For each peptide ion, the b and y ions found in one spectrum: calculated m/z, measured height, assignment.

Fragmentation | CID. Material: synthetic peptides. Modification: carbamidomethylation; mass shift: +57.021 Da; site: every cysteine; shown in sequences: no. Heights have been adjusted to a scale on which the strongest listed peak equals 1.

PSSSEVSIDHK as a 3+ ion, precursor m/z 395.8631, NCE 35
142.589	0.030 [y2²⁺],
147.113	0.050 [y1],
185.092	0.060 [b2],
256.645	0.110 [y4²⁺],
272.124	0.050 [b3],
284.172	0.250 [y2],
300.161	0.630 [y5²⁺],
349.695	0.520 [y6²⁺],
359.156	0.050 [b4],
399.199	0.090 [y3],
414.217	0.030 [y7²⁺],
457.733	0.060 [y8²⁺],
488.199	0.910 [b5],
501.249	0.200 [y9²⁺],
512.283	0.380 [y4],
520.238	0.130 [b10²⁺],
544.765	0.690 [y10²⁺],
587.267	0.250 [b6],
599.315	1.000 [y5],
674.299	0.080 [b7],
698.383	0.060 [y6],
827.426	0.010 [y7],
902.410	0.020 [b9]

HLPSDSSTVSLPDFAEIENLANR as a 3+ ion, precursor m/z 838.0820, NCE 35
251.150	0.020 [b2],
275.635	0.020 [b5²⁺],
289.162	0.290 [y2],
360.199	0.220 [y3],
413.190	0.020 [b8²⁺],
415.230	0.020 [y7²⁺],
435.235	0.030 [b4],
462.725	0.040 [b9²⁺],
473.283	0.120 [y4],
479.751	0.070 [y8²⁺],
506.241	0.090 [b10²⁺],
515.270	0.030 [y9²⁺],
550.262	0.060 [b5],
562.783	0.060 [b11²⁺],
587.326	0.440 [y5],
588.804	0.070 [y10²⁺],
611.309	0.020 [b12²⁺],
637.294	0.040 [b6],
646.318	0.040 [y11²⁺],
668.823	0.030 [b13²⁺],
694.844	0.800 [y12²⁺],
716.369	0.500 [y6],
724.326	0.120 [b7],
742.357	0.260 [b14²⁺],
751.386	0.180 [y13²⁺],
777.875	0.140 [b15²⁺],
794.902	0.170 [y14²⁺],
825.374	0.110 [b8],
829.453	0.370 [y7],
842.397	0.070 [b16²⁺],
894.960	0.030 [y16²⁺],
898.939	0.130 [b17²⁺],
924.442	0.340 [b9],
938.476	0.030 [y17²⁺],
958.495	0.270 [y8],
963.460	0.300 [b18²⁺],
981.992	0.040 [y18²⁺],
1011.474	0.200 [b10],
1020.481	0.160 [b19²⁺],
1029.532	0.240 [y9],
1039.505	0.020 [y19²⁺],
1077.023	0.770 [b20²⁺],
1112.542	1.000 [b21²⁺],
1124.558	0.710 [b11],
1131.548	0.120 [y21²⁺],
1169.563	0.200 [b22²⁺],
1176.601	0.030 [y10],
1188.090	0.020 [y22²⁺],
1291.628	0.040 [y11],
1336.638	0.030 [b13],
1388.680	0.500 [y12],
1483.706	0.030 [b14],
1501.765	0.020 [y13],
1554.743	0.030 [b15],
1588.797	0.020 [y14],
1683.786	0.010 [b16]

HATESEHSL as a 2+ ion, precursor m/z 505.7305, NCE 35
209.103	0.410 [b2],
219.134	0.100 [y2],
310.151	0.030 [b3],
356.193	0.090 [y3],
396.667	0.640 [b7²⁺],
439.194	0.100 [b4],
440.183	1.000 [b8²⁺],
485.235	0.010 [y4],
526.226	0.020 [b5],
572.267	0.050 [y5],
655.268	0.260 [b6],
701.310	0.060 [y6],
792.327	0.110 [b7],
802.358	0.470 [y7],
873.395	0.210 [y8]

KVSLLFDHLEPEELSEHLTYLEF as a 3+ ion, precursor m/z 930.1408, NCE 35
295.129	0.022 [y2],
408.213	0.022 [y3],
470.766	0.022 [b8²⁺],
527.308	0.022 [b9²⁺],
571.276	0.034 [y4],
591.830	0.090 [b10²⁺],
704.877	0.022 [b12²⁺],
769.398	0.045 [b13²⁺],
785.408	0.034 [y6],
803.466	0.056 [b7],
825.940	0.056 [b14²⁺],
869.457	0.169 [b15²⁺],
940.525	0.011 [b8],
993.478	0.022 [y16²⁺],
1002.507	0.045 [b17²⁺],
1051.510	0.022 [y8],
1053.609	0.022 [b9],
1059.049	0.135 [b18²⁺],
1109.573	0.393 [b19²⁺],
1124.526	0.011 [y18²⁺],
1138.542	0.034 [y9],
1181.068	0.022 [y19²⁺],
1182.652	0.236 [b10],
1191.105	0.618 [b20²⁺],
1247.647	1.000 [b21²⁺],
1251.626	0.011 [y10],
1281.126	0.056 [y21²⁺],
1312.168	0.528 [b22²⁺],
1330.660	0.067 [y22²⁺],
1606.764	0.034 [y13]

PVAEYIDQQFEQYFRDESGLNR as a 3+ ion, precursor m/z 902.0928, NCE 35
268.166	0.010 [b3],
397.208	0.040 [b4],
473.739	0.020 [y8²⁺],
546.299	0.030 [y5],
547.273	0.020 [y9²⁺],
560.271	0.060 [b5],
628.805	0.040 [y10²⁺],
673.356	0.040 [b6],
675.342	0.050 [y6],
692.834	0.060 [y11²⁺],
757.355	0.050 [y12²⁺],
788.383	0.050 [b7],
790.369	0.020 [y7],
830.889	0.110 [y13²⁺],
958.948	0.250 [y15²⁺],
1015.468	0.020 [b16²⁺],
1016.461	0.490 [y16²⁺],
1044.500	0.020 [b9],
1073.003	0.450 [y17²⁺],
1154.535	0.510 [y18²⁺],
1191.568	0.010 [b10],
1219.056	0.290 [y19²⁺],
1254.575	1.000 [y20²⁺],
1256.602	0.020 [y10],
1304.109	0.080 [y21²⁺]

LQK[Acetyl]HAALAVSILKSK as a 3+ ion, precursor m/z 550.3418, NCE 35
234.145	0.060 [y2],
242.150	0.140 [b2],
294.708	0.060 [y5²⁺],
310.679	0.030 [b5²⁺],
338.224	0.110 [y6²⁺],
346.198	0.100 [b6²⁺],
362.240	0.120 [y3],
387.758	0.140 [y7²⁺],
402.740	0.110 [b7²⁺],
412.255	0.150 [b3],
423.276	0.090 [y8²⁺],
438.259	0.320 [b8²⁺],
475.324	0.330 [y4],
479.818	0.070 [y9²⁺],
487.793	0.240 [b9²⁺],
515.337	0.090 [y10²⁺],
531.309	0.220 [b10²⁺],
587.851	0.050 [b11²⁺],
588.408	0.270 [y5],
619.385	0.290 [y12²⁺],
620.352	0.050 [b5],
644.393	0.050 [b12²⁺],
675.440	0.920 [y6],
691.389	0.170 [b6],
704.438	1.000 [y13²⁺],
708.440	0.060 [b13²⁺],
751.956	0.120 [b14²⁺],
768.467	0.120 [y14²⁺],
774.508	0.310 [y7],
804.473	0.110 [b7],
845.545	0.200 [y8],
875.510	0.250 [b8],
958.630	0.050 [y9],
974.578	0.070 [b9],
1029.667	0.010 [y10],
1061.610	0.010 [b10],
1100.704	0.020 [y11],
1287.778	0.010 [b12]

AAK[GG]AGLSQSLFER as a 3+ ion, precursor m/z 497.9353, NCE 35
143.081	0.010 [b2],
175.119	0.060 [y1],
226.119	0.020 [y3²⁺],
228.632	0.020 [b4²⁺],
257.143	0.010 [b5²⁺],
282.661	0.040 [y4²⁺],
304.162	0.140 [y2],
313.685	0.060 [b6²⁺],
326.177	0.090 [y5²⁺],
357.201	0.190 [b7²⁺],
385.219	0.190 [b3],
390.206	0.230 [y6²⁺],
421.230	0.300 [b8²⁺],
433.722	0.300 [y7²⁺],
451.230	1.000 [y3],
456.257	0.310 [b4],
464.746	0.320 [b9²⁺],
490.264	0.030 [y8²⁺],
513.278	0.070 [b5],
518.775	0.060 [y9²⁺],
521.288	0.460 [b10²⁺],
554.293	0.170 [y10²⁺],
564.314	0.340 [y4],
594.822	0.140 [b11²⁺],
626.362	0.310 [b6],
651.346	0.670 [y5],
659.344	0.090 [b12²⁺],
675.362	0.520 [y11²⁺],
710.881	0.050 [y12²⁺],
713.394	0.120 [b7],
779.405	0.110 [y6],
841.453	0.050 [b8],
866.437	0.040 [y7],
928.485	0.020 [b9]

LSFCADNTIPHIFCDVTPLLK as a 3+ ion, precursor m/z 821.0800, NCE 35
348.192	0.028 [b3],
470.334	0.083 [y4],
473.257	0.042 [y8²⁺],
508.222	0.069 [b4],
571.381	0.069 [y5],
579.260	0.056 [b5],
603.334	0.042 [y10²⁺],
628.790	0.056 [b11²⁺],
670.450	0.083 [y6],
671.863	0.097 [y11²⁺],
685.332	0.111 [b12²⁺],
694.286	0.097 [b6],
720.389	0.902 [y12²⁺],
758.866	0.083 [b13²⁺],
776.931	0.500 [y13²⁺],
785.477	0.139 [y7],
808.329	0.069 [b7],
827.455	0.028 [y14²⁺],
838.882	0.014 [b14²⁺],
884.477	0.305 [y15²⁺],
896.395	0.056 [b15²⁺],
909.377	0.083 [b8],
941.990	0.597 [y16²⁺],
945.507	0.111 [y8],
977.509	1.000 [y17²⁺],
996.453	0.069 [b17²⁺],
1022.461	0.111 [b9],
1044.979	0.014 [b18²⁺],
1057.524	0.847 [y18²⁺],
1092.576	0.181 [y9],
1101.522	0.042 [b19²⁺],
1131.058	0.167 [y19²⁺],
1158.064	0.028 [b20²⁺],
1174.574	0.250 [y20²⁺],
1205.660	0.069 [y10],
1256.573	0.028 [b11],
1342.719	0.014 [y11],
1439.771	0.153 [y12]

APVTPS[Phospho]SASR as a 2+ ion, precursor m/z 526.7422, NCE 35
169.097	0.140 [b2],
175.119	0.030 [y1],
262.151	0.030 [y2],
268.166	0.210 [b3],
294.113	0.030 [y5²⁺],
333.188	0.080 [y3],
342.639	0.150 [y6²⁺],
369.213	0.480 [b4],
393.163	0.050 [y7²⁺],
420.220	0.020 [y4],
442.697	0.110 [y8²⁺],
466.266	0.030 [b5],
491.224	0.410 [y9²⁺],
587.219	0.160 [y5],
633.264	0.020 [b6],
684.271	1.000 [y6],
720.296	0.010 [b7],
785.319	0.590 [y7],
791.333	0.010 [b8],
878.366	0.020 [b9],
884.387	0.180 [y8]

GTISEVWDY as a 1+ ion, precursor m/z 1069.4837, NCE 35
483.187	0.062 [y3],
488.235	0.073 [b5],
582.256	0.135 [y4],
587.304	0.625 [b6],
711.298	0.073 [y5],
773.383	0.677 [b7],
798.330	0.125 [y6],
888.410	1.000 [b8],
911.415	0.062 [y7]

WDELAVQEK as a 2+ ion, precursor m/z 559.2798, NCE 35
276.155	0.090 [y2],
302.114	0.360 [b2],
404.214	0.370 [y3],
431.156	0.290 [b3],
503.282	0.550 [y4],
544.240	0.340 [b4],
574.320	0.950 [y5],
615.277	0.210 [b5],
687.404	0.540 [y6],
714.346	0.250 [b6],
816.446	1.000 [y7],
842.404	0.090 [b7],
931.473	0.260 [y8],
971.447	0.070 [b8]